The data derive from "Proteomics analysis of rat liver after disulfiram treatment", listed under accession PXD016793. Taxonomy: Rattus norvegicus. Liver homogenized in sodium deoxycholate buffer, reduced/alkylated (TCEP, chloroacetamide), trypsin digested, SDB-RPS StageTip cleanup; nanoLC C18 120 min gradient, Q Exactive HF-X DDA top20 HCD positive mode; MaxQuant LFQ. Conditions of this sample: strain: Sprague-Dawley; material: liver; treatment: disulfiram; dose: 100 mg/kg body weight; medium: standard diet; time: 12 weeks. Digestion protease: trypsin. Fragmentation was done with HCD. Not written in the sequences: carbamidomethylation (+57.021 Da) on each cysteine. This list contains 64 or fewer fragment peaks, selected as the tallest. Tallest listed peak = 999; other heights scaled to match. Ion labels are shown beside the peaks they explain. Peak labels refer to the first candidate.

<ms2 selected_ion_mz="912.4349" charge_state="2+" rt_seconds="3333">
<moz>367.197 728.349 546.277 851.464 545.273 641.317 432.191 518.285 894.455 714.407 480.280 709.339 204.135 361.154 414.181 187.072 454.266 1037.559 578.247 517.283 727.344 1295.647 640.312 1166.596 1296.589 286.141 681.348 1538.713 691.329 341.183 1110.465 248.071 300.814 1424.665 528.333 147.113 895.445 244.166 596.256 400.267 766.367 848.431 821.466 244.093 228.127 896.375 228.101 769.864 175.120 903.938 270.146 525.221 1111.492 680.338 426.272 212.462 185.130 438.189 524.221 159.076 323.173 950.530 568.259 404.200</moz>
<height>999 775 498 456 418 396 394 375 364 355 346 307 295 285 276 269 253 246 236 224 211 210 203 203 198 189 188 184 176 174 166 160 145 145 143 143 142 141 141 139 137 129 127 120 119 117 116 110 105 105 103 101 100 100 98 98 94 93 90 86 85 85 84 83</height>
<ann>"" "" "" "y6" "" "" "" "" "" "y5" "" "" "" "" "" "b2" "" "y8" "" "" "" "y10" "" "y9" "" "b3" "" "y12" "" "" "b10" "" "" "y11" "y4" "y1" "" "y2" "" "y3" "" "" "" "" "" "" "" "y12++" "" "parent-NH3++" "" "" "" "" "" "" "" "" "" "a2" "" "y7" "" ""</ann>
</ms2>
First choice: DAVNEEESVHWQRPK - secure
Formula: C78H118N24O27; Precursor mass error: -2.5 ppm; Share of listed intensity explained: 25%; Order not fixed by the main ion series: D1-A2